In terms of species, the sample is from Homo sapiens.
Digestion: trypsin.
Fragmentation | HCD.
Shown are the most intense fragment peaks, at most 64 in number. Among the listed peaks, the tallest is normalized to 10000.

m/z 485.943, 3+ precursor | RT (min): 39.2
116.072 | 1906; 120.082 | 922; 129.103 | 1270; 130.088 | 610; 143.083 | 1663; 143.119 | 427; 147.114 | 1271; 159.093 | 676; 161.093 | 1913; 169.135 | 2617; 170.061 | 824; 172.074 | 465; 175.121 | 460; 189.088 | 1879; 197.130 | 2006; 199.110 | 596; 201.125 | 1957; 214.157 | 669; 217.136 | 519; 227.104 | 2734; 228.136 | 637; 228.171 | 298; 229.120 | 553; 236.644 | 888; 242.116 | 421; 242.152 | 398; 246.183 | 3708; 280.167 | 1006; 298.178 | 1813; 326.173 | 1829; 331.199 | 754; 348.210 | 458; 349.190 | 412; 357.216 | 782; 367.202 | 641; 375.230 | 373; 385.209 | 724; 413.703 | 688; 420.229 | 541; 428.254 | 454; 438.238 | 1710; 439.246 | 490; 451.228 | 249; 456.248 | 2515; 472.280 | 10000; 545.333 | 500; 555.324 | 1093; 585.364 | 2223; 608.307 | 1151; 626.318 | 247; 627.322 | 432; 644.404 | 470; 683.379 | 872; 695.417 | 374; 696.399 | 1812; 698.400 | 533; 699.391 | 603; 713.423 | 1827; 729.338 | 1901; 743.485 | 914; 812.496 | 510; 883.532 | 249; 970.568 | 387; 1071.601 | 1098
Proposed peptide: STPVTSAVQIPEVK
Posterior probability: 0.99
Molecular formula: C64H110N16O22 | Theoretical neutral mass: 1454.7981 Da | Backbone bonds with an ion: 11 of 13 | Protein match: Zinc finger RNA-binding protein (ZFR, Q96KR1) | Location: 528-541
Assigned peaks:
116.072 | 1906 none; 120.082 | 922 none; 129.103 | 1270 y1-H2O; 130.088 | 610 y1-NH3; 143.083 | 1663 none; 143.119 | 427 none; 147.114 | 1271 y1; 159.093 | 676 none; 161.093 | 1913 a2; 169.135 | 2617 int(PV-CO); 170.061 | 824 none; 172.074 | 465 none; 175.121 | 460 none; 189.088 | 1879 b2; 197.130 | 2006 int(PV); 199.110 | 596 int(TP); 201.125 | 1957 int(VT); 214.157 | 669 int(QI-CO); 217.136 | 519 none; 227.104 | 2734 int(PE); 228.136 | 637 int(VQ); 228.171 | 298 y2-H2O; 229.120 | 553 int(EV); 236.644 | 888 y4++; 242.116 | 421 none; 242.152 | 398 int(QI); 246.183 | 3708 y2; 280.167 | 1006 int(TPV-H2O); 298.178 | 1813 int(TPV); 326.173 | 1829 int(PEV); 331.199 | 754 none; 348.210 | 458 y6-H2O++; 349.190 | 412 none; 357.216 | 782 y6++; 367.202 | 641 b4-H2O; 375.230 | 373 y3; 385.209 | 724 b4; 413.703 | 688 none; 420.229 | 541 none; 428.254 | 454 none; 438.238 | 1710 none; 439.246 | 490 none; 451.228 | 249 none; 456.248 | 2515 int(PVTSA); 472.280 | 10000 y4; 545.333 | 500 none; 555.324 | 1093 none; 585.364 | 2223 y5; 608.307 | 1151 none; 626.318 | 247 b7-H2O; 627.322 | 432 none; 644.404 | 470 none; 683.379 | 872 none; 695.417 | 374 y6-H2O; 696.399 | 1812 y6-NH3; 698.400 | 533 none; 699.391 | 603 none; 713.423 | 1827 y6; 729.338 | 1901 none; 743.485 | 914 none; 812.496 | 510 y7; 883.532 | 249 y8; 970.568 | 387 y9; 1071.601 | 1098 none